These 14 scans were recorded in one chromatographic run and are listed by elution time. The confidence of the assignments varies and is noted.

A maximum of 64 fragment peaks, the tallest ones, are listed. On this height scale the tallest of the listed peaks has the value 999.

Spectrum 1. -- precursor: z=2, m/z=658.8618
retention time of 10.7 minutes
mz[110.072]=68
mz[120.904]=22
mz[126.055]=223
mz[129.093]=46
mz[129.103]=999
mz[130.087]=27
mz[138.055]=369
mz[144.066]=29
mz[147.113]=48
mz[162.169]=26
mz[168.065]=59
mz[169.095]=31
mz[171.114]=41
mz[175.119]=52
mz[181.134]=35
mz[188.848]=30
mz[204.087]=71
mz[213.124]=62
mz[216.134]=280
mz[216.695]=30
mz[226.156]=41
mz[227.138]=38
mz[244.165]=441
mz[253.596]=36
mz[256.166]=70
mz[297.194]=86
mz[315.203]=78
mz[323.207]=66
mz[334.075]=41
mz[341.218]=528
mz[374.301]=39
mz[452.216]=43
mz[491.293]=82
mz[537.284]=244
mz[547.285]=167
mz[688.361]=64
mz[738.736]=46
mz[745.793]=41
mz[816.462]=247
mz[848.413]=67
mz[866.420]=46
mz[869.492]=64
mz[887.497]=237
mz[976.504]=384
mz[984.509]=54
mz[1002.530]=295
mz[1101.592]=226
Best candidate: SKVDAPVEKPPK plus a sodium ion in place of a proton (+21.982 Da), site not determined, 0.90
Interpreted peaks: 129.103: y1-H2O, 341.218: y3, 244.165: y2, 976.504: b9, 1002.530: y9, 216.134: b2, 816.462: y7, 537.284: b10²⁺, 887.497: y8, 1101.592: y10, 297.194: b3-H2O, 315.203: b3, 848.413: b8, 323.207: y3-H2O, 869.492: y8-H2O, 984.509: y9-H2O, 147.113: y1, 226.156: y2-H2O, 227.138: y2-NH3, 169.095: int(AP), 130.087: y1-NH3

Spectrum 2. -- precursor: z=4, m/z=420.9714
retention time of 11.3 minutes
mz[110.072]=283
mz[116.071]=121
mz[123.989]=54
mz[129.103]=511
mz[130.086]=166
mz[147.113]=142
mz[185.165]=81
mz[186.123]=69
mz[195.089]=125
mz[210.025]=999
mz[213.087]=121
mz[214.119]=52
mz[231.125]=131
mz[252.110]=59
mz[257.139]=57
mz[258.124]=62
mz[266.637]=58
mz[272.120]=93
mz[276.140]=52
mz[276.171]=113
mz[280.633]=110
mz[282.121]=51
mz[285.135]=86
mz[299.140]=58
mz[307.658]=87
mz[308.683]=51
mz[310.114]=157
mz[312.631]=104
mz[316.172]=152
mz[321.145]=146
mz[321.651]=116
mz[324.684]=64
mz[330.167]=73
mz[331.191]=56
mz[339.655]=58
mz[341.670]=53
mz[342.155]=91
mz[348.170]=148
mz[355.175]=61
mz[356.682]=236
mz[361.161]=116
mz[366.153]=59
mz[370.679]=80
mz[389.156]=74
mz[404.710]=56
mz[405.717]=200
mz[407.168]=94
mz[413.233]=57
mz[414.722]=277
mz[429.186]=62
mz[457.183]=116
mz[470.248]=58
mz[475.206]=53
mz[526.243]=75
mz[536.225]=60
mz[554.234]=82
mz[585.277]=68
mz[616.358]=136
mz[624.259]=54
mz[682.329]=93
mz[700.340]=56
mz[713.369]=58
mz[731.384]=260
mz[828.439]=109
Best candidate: M(ox)KHNNVIPN(deam)GHFKK, 0.35
Interpreted peaks: 129.103: y1-H2O, 110.072: imm. H, 414.722: y7²⁺, 731.384: y6, 130.086: y1-NH3, 310.114: int(N(deam)GH), 321.145: b5²⁺, 147.113: y1, 616.358: y5, 457.183: int(N(deam)GHF), 828.439: y7, 312.631: b5-NH3²⁺, 407.168: int(PN(deam)GH), 682.329: int(PN(deam)GHFK), 342.155: int(GHF), 554.234: int(PN(deam)GHF), 370.679: b6²⁺, 258.124: b2-H2O, 366.153: int(HNN), 470.248: int(GHFK), 413.233: int(HFK), 624.259: b5-NH3, 276.140: b2, 308.683: y5²⁺

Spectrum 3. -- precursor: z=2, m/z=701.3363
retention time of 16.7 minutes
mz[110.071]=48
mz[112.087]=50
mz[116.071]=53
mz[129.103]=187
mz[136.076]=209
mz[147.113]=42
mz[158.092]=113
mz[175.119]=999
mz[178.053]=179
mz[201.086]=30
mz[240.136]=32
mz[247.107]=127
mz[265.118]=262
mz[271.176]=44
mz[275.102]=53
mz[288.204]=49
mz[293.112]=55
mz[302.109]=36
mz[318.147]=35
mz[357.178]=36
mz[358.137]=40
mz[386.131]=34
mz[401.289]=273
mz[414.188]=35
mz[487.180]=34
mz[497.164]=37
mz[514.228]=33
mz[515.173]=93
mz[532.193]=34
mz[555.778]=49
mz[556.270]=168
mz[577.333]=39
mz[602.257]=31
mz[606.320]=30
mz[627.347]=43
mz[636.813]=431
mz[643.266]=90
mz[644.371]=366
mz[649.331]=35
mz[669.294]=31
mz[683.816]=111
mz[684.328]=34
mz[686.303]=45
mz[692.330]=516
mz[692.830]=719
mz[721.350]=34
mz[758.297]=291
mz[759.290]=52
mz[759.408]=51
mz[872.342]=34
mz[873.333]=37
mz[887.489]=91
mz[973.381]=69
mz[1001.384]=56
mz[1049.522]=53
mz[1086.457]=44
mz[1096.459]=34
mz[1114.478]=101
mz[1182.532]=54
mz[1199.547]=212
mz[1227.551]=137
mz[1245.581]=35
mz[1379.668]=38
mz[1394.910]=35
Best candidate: EYAEKDNELIR plus a sodium ion in place of a proton (+21.982 Da), site not determined, 0.90
Interpreted peaks: 175.119: y1, 692.830: prec-NH3²⁺, 692.330: prec-H2O²⁺, 636.813: y10²⁺, 644.371: y5, 758.297: b6, 401.289: y3, 265.118: a2, 136.076: imm. Y, 1227.551: b10, 158.092: y1-NH3, 1114.478: b9, 515.173: b4, 887.489: y7, 643.266: b5, 1001.384: b8, 293.112: b2, 275.102: b2-H2O, 759.408: y6, 112.087: imm. R-NH3, 288.204: y2, 271.176: y2-NH3, 627.347: y5-NH3, 497.164: b4-H2O, 357.178: int(NEL), 1096.459: b9-H2O, 386.131: int(YAE(na)), 487.180: a4, 872.342: b7, 514.228: int(YAE(na)K)

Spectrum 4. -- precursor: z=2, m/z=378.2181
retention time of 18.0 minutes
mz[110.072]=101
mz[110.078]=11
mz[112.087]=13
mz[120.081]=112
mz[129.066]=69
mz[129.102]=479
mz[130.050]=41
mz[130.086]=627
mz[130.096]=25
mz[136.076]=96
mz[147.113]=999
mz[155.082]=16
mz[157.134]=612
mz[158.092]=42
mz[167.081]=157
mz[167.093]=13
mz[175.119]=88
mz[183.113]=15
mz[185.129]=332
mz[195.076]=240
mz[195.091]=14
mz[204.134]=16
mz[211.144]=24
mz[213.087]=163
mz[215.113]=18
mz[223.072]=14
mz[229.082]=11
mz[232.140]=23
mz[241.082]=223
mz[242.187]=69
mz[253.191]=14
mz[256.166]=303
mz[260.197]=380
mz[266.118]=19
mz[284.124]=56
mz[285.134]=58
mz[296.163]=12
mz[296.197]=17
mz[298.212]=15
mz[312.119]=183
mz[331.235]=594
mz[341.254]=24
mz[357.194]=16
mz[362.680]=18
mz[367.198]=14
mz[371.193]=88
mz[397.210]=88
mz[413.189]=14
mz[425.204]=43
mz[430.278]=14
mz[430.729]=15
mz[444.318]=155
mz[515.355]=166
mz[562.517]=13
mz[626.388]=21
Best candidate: EE(-h2o)ALAIK, 0.45; E(-h2o)EALAIK, 0.40
Too few site-determining ions to place the modification firmly.
Interpreted peaks, taking the likeliest candidate: 147.113: y1, 130.086: y1-NH3, 157.134: int(AL-CO), 331.235: y3, 129.102: y1-H2O, 260.197: y2, 185.129: int(AL), 256.166: int(ALA), 241.082: b2, 312.119: b3, 515.355: y5, 213.087: a2, 444.318: y4, 397.210: a4, 242.187: y2-H2O, 284.124: a3, 425.204: b4, 626.388: y6, 298.212: int(LAI), 223.072: b2-H2O, 367.198: int(E(-h2o)ALA), 296.163: int(E(-h2o)AL)

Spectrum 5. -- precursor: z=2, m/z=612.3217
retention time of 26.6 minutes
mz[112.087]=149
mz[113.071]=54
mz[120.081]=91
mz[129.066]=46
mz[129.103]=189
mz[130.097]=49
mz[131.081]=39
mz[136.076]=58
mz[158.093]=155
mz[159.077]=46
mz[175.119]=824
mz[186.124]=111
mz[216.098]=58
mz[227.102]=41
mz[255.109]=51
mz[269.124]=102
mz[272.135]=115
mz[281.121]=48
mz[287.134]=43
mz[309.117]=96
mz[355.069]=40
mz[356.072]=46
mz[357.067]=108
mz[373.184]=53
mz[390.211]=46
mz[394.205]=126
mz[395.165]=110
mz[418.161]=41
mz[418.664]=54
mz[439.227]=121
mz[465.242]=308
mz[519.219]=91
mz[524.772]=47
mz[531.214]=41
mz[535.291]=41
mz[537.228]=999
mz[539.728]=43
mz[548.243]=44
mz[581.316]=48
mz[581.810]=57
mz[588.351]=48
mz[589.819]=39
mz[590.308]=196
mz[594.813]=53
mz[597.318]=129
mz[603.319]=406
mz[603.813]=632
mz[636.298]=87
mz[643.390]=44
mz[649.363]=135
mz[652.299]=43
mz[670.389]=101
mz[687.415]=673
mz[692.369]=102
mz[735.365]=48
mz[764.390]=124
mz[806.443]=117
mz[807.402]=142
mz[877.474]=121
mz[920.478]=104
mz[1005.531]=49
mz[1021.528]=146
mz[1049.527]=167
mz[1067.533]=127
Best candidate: ASQLDVVVTNR plus a sodium ion in place of a proton (+21.982 Da), site not determined, 0.90
Interpreted peaks: 537.228: b5, 175.119: y1, 687.415: y6, 603.813: prec-NH3²⁺, 603.319: prec-H2O²⁺, 1049.527: b10, 158.093: y1-NH3, 112.087: imm. R-NH3, 1021.528: a10, 807.402: y7-NH3, 272.135: y2-NH3, 920.478: y8-NH3, 269.124: b3-H2O, 670.389: y6-NH3, 519.219: b5-H2O, 636.298: b6, 216.098: int(SQ), 373.184: y3-NH3, 588.351: y5, 735.365: b7, 524.772: y9-NH3²⁺, 390.211: y3, 159.077: b2, 287.134: b3, 131.081: a2

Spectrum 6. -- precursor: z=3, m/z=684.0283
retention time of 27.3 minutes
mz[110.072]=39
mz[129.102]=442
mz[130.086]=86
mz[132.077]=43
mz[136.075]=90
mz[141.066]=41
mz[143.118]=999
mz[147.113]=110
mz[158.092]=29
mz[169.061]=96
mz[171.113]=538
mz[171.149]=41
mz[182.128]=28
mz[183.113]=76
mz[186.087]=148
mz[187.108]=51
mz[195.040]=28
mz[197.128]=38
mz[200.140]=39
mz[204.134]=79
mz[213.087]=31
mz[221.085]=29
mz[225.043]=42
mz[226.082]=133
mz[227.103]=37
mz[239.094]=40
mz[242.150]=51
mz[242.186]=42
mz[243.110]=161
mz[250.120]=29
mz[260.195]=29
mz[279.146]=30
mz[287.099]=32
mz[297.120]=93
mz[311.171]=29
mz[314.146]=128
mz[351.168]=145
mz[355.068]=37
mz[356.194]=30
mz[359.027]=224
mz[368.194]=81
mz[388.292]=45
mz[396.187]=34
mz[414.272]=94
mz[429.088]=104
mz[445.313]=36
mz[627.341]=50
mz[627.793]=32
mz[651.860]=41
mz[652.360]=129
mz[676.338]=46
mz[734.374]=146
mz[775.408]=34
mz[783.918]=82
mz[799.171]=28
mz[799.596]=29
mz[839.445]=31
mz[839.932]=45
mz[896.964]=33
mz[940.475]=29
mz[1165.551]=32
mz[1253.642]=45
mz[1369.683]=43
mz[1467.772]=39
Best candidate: AVANQVVDNYYRPD(cam)LKK, 0.55; AVANQVVDNYYRPDLK(cam)K, 0.10
Too few site-determining ions to place the modification firmly.
Interpreted peaks, taking the likeliest candidate: 143.118: a2, 171.113: b2, 129.102: y1-H2O, 243.110: int(NQ), 186.087: int(AN), 734.374: y11²⁺, 314.146: int(ANQ), 147.113: y1, 136.075: imm. Y, 130.086: y1-NH3, 783.918: y12²⁺, 242.150: b3, 627.341: y9²⁺, 676.338: y10-NH3²⁺, 388.292: y3, 1253.642: y9, 242.186: int(LK), 1467.772: y11, 775.408: y12-NH3²⁺, 839.445: y13-NH3²⁺, 356.194: b4, 940.475: y15²⁺, 158.092: int(AN-CO)

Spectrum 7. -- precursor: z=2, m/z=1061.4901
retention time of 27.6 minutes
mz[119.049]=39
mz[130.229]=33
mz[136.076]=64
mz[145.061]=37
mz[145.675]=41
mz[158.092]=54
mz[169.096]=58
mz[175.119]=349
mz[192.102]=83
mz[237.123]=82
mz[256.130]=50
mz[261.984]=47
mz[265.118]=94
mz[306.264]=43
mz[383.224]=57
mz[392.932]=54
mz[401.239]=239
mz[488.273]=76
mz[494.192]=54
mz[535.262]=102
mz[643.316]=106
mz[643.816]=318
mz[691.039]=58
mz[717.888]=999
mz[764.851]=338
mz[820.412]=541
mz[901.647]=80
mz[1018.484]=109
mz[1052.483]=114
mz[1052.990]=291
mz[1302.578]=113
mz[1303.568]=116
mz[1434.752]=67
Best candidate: YTISEGGEGHRDWVSC(pam)VR, 0.40
Interpreted peaks: 820.412: y6, 175.119: y1, 764.851: y13²⁺, 1052.990: prec-NH3²⁺, 1052.483: prec-H2O²⁺, 1302.578: b12, 643.316: y10²⁺, 535.262: y4, 265.118: b2, 237.123: a2, 136.076: imm. Y, 158.092: y1-NH3

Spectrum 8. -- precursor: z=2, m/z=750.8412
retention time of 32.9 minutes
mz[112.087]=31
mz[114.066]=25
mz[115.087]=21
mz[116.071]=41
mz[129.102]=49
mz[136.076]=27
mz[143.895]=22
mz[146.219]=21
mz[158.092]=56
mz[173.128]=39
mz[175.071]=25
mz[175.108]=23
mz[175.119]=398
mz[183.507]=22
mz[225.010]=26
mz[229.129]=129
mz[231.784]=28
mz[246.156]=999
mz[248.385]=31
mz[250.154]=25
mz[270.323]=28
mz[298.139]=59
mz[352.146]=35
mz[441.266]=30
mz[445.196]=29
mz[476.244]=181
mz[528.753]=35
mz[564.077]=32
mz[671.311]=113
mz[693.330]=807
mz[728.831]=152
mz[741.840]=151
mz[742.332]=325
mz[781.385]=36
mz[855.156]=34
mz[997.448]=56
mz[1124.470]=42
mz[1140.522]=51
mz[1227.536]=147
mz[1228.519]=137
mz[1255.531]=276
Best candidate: unidentified

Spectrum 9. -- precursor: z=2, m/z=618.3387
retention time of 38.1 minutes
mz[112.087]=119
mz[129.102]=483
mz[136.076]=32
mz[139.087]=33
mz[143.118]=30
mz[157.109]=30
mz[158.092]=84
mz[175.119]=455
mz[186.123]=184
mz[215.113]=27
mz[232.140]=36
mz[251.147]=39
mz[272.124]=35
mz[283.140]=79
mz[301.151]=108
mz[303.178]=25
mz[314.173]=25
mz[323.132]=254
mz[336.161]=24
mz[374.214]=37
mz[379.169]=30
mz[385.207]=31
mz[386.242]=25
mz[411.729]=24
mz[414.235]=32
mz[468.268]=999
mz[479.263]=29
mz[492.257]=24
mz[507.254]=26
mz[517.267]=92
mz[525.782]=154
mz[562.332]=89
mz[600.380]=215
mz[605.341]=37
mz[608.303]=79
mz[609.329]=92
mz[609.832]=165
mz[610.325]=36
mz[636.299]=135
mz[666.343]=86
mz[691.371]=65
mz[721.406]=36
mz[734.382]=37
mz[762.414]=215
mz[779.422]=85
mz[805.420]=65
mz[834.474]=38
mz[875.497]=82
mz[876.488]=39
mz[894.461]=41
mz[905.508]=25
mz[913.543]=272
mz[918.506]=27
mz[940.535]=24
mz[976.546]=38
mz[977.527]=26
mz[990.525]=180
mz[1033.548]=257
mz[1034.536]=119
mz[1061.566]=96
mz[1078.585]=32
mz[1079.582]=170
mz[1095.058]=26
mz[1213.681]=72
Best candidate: no reliable match

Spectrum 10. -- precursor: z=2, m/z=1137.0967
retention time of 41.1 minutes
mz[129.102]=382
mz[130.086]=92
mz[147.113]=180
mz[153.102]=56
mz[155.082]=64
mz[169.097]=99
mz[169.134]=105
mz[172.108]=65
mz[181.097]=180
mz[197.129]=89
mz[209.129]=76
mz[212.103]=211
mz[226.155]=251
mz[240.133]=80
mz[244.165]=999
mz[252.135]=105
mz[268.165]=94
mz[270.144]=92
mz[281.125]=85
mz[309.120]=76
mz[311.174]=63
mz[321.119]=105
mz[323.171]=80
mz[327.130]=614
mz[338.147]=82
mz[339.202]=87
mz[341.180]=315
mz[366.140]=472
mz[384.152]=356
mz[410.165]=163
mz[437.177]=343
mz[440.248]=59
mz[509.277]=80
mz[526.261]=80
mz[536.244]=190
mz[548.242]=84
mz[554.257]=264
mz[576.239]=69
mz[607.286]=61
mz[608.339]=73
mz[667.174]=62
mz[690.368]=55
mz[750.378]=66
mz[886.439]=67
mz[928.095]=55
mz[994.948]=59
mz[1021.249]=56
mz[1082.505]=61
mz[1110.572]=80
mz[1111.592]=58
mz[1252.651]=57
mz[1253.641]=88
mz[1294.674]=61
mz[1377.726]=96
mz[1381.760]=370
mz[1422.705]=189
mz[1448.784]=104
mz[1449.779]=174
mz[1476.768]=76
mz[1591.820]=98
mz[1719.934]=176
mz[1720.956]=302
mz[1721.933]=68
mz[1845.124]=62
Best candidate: unassigned

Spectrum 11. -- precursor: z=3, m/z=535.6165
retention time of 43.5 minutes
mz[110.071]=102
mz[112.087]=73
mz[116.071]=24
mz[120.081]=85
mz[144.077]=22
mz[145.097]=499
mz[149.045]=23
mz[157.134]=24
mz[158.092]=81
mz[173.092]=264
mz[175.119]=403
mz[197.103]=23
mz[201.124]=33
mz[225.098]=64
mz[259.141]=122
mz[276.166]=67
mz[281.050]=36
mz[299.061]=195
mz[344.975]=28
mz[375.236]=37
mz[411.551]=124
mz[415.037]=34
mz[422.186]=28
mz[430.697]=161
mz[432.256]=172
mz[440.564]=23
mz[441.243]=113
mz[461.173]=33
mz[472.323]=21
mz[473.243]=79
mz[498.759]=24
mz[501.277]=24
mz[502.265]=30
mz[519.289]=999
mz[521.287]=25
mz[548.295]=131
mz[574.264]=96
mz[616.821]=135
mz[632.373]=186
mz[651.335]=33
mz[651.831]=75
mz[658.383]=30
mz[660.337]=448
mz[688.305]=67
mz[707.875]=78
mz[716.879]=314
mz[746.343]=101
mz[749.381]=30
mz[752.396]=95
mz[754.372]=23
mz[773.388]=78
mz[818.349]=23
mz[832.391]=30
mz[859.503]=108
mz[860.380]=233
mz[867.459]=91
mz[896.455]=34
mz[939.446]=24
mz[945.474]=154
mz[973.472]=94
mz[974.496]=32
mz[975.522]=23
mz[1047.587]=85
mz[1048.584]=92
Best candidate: TALSHVDNLISGVTR, carrying a sodium ion in place of a proton (+21.982 Da) at an undetermined site, 0.90
Interpreted peaks: 519.289: y5, 145.097: a2, 660.337: y12²⁺, 175.119: y1, 716.879: y13²⁺, 173.092: b2, 860.380: b8, 632.373: y6, 432.256: y4, 430.697: b8²⁺, 945.474: a9, 616.821: y11²⁺, 548.295: y10²⁺, 259.141: y2-NH3, 859.503: y8, 110.071: imm. H, 746.343: b7, 752.396: y14²⁺, 973.472: b9, 158.092: y1-NH3, 707.875: y13-H2O²⁺, 651.831: y12-NH3²⁺, 112.087: imm. R-NH3, 276.166: y2, 225.098: int(SH), 375.236: y3, 461.173: int(SHVD(na)), 201.124: int(LS), 651.335: y12-H2O²⁺, 832.391: a8, 502.265: y5-NH3, 422.186: b8-NH3²⁺, 501.277: y5-H2O, 498.759: y9²⁺, 197.103: int(SH-CO), 440.564: y12³⁺

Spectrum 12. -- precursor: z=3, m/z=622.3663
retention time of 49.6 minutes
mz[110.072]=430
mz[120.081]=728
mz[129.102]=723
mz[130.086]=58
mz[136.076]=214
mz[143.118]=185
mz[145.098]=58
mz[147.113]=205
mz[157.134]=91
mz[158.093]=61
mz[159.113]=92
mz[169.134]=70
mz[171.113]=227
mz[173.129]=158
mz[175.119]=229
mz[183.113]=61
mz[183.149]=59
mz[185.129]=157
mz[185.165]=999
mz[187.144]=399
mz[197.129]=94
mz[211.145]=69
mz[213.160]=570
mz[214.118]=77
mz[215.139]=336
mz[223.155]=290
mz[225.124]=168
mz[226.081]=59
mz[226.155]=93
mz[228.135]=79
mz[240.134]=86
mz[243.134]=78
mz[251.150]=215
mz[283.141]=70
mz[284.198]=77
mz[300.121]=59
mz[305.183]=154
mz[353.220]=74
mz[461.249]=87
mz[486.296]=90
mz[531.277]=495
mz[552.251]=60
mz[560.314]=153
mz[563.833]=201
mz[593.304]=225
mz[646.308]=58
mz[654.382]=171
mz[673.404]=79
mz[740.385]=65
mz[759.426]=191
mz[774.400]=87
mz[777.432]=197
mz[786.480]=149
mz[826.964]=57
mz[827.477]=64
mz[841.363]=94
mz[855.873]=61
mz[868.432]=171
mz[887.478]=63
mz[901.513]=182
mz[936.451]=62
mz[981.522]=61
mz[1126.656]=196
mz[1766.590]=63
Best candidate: VIVAIENPKDIIVQSAR, 0.99
Interpreted peaks: 185.165: a2, 213.160: b2, 175.119: y1, 563.833: y10²⁺, 777.432: y14²⁺, 1126.656: y10, 901.513: y8, 560.314: y5, 786.480: y7, 461.249: y4, 673.404: y6, 284.198: int(IVA), 158.093: y1-NH3, 826.964: y15²⁺

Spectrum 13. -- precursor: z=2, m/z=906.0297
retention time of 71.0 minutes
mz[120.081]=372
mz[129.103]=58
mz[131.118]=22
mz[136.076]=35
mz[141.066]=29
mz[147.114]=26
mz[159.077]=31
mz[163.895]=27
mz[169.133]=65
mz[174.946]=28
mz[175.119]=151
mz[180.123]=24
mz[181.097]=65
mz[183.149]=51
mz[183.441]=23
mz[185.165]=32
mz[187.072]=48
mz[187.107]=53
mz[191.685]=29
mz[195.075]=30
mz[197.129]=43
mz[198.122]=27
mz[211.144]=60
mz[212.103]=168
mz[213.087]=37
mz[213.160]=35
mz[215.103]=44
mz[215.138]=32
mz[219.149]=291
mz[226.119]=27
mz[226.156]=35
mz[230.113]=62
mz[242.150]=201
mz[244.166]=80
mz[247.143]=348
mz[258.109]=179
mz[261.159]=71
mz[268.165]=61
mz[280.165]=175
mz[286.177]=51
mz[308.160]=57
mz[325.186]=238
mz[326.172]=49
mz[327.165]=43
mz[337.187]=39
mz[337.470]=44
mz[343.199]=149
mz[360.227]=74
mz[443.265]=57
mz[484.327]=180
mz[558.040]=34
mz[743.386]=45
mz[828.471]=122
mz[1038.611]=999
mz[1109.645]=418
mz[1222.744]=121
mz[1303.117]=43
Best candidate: FVIQTLAPLGC(pam)LPIVR, 0.70
Interpreted peaks: 1038.611: y9, 1109.645: y10, 120.081: imm. F, 247.143: b2, 219.149: a2, 325.186: int(IQT-H2O), 242.150: int(IQ), 484.327: y4, 212.103: int(QT-H2O), 175.119: y1, 343.199: int(IQT), 828.471: y7, 1222.744: y11, 360.227: b3, 230.113: int(QT), 268.165: int(PLG), 211.144: int(PL), 286.177: int(TLA), 183.149: int(PL-CO), 197.129: int(TL-H2O), 213.160: int(VI), 215.138: int(TL), 185.165: int(VI-CO)

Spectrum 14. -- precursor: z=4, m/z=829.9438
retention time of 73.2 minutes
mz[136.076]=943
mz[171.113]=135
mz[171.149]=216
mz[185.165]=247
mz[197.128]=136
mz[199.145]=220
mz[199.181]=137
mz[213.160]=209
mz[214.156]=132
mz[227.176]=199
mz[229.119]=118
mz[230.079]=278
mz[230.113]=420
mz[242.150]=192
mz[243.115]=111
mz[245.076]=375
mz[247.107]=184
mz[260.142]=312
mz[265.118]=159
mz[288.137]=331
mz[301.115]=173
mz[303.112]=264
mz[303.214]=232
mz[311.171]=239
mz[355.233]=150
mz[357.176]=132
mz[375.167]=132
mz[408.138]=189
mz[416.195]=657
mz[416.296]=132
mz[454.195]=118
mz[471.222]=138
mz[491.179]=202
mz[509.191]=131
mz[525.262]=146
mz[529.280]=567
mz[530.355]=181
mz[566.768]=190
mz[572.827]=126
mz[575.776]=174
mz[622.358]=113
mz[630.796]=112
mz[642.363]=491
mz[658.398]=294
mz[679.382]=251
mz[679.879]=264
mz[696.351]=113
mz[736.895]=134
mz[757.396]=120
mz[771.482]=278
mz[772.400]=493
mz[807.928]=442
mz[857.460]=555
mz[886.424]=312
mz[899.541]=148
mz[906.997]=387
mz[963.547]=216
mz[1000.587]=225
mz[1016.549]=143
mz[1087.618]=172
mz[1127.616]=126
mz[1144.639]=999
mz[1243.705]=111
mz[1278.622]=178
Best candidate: LC(pam)QLIDEYTQILVVAADNVGSTQLQNIRK, 0.35; IC(pam)QLIDEYTQILVVAADNVGSTQLQNIRK, 0.35
Mass alone cannot separate the I and L versions.
Interpreted peaks, taking the likeliest candidate: 1144.639: y10, 136.076: imm. Y, 416.195: b3, 529.280: b4, 857.460: y16²⁺, 642.363: b5, 807.928: y15²⁺, 230.113: int(TQ), 906.997: y17²⁺, 245.076: int(DE), 288.137: b2, 260.142: a2, 886.424: b7, 658.398: y5, 771.482: y6, 230.079: int(DN), 303.112: int(C(pam)Q), 679.879: y12²⁺ 13C, 679.382: y12²⁺, 185.165: int(LV-CO), 303.214: y2, 1000.587: y8, 199.145: int(VV), 171.149: int(VV-CO), 963.547: y18²⁺, 213.160: int(LV), 227.176: int(LI), 242.150: int(QL), 408.138: int(DEY), 247.107: int(YT-H2O), 301.115: int(ADN), 1087.618: y9, 265.118: int(YT), 355.233: int(QLI), 899.541: y7, 199.181: int(LI-CO), 171.113: int(VA), 736.895: y13²⁺, 214.156: int(QL-CO), 416.296: y3, 357.176: int(VAAD), 1127.616: y10-NH3, 572.827: y10²⁺, 757.396: b6, 229.119: int(ID), 622.358: y11²⁺, 1243.705: y11

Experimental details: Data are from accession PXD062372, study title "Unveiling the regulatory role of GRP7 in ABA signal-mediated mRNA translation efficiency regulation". Sampled organism(s): Arabidopsis thaliana. Anti-FLAG immunoprecipitation from three-day-old seedlings; elution in SDS buffer, Coomassie gel, in-gel DTT reduction, iodoacetamide alkylation, trypsin digestion, acetonitrile peptide extraction; nanoLC-MS/MS on Q Exactive. Experimental condition: material: seedlings, 3 days old; strain: Col-0; genotype: pACTIN2::FLAG-eL18y transgenic; extract: anti-FLAG immunoprecipitate; method: in-gel digest, nanoLC-MS/MS Q Exactive. Digestion of the proteins employed trypsin. Tandem mass spectra were obtained by HCD.